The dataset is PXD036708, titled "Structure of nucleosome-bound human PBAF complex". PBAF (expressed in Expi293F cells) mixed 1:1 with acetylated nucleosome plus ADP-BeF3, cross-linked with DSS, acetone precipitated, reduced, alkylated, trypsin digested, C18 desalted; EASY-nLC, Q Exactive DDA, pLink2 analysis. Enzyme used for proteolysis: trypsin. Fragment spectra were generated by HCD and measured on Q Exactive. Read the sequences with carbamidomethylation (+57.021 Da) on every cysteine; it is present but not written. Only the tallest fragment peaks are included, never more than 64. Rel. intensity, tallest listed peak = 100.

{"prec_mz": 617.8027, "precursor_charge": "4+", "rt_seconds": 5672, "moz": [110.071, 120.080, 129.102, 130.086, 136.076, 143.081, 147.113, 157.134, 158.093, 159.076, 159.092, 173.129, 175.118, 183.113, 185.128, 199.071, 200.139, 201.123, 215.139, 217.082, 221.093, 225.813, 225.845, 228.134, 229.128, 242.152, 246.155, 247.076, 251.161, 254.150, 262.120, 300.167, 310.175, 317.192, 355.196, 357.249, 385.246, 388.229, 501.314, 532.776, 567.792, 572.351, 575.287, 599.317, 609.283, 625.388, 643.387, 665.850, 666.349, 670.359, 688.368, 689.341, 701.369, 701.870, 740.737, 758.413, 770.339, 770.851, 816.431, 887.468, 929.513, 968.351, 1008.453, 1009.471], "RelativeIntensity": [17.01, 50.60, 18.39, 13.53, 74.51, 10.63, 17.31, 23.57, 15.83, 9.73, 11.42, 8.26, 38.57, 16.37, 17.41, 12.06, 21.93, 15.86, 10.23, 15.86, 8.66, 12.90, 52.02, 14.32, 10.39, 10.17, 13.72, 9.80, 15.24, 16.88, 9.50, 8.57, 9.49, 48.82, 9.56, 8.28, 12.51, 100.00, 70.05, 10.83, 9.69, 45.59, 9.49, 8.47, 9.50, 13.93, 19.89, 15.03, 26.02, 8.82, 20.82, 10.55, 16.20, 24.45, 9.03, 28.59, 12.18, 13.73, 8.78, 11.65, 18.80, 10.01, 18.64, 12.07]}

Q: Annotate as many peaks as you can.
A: y1 (175.118), y2 (246.155), y3 (317.192), y4 (388.229), y5 (501.314), y5++ (251.161), y6 (572.351), y7 (643.387), y8 (758.413), b2 (201.123), b4 (385.246), b7 (688.368), b9 (929.513), y1-NH3 (158.093), y2-NH3 (229.128), y3-NH3 (300.167), b2-H2O (183.113), b3-H2O (254.150), b6-H2O (599.317), b7-H2O (670.359), a2 (173.129), a4 (357.249), internal AA (143.081), internal AI-CO (157.134), internal SA (159.076), internal AI (185.128), internal SE-H2O (199.071), internal IT (215.139), internal SE (217.082), internal YG (221.093), internal LQ (242.152), Y immonium (136.076)

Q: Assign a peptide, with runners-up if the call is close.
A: LSAITMALQYGSESEEDAALAAAR
How sure: near certain

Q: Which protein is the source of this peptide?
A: Protein polybromo-1 (PBRM1, Q86U86), residues 342 to 365.

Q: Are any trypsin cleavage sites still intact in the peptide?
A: The peptide contains none.